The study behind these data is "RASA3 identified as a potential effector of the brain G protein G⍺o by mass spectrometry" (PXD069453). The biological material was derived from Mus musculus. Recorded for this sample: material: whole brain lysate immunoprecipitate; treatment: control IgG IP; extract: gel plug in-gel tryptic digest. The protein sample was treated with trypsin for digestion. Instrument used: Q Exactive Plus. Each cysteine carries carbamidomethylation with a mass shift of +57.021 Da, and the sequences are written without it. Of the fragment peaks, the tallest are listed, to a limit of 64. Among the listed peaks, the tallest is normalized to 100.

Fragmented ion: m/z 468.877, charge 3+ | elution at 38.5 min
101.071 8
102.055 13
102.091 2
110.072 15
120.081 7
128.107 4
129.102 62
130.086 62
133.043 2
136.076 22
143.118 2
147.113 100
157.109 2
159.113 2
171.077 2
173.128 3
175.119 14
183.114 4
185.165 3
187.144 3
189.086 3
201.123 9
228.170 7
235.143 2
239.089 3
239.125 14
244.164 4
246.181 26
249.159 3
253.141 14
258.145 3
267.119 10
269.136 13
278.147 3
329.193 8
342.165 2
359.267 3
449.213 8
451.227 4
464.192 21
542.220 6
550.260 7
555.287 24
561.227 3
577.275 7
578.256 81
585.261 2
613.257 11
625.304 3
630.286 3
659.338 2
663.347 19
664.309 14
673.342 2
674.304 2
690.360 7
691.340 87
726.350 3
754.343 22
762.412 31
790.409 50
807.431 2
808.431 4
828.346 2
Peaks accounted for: nothing assigned
Candidate: no peptide assigned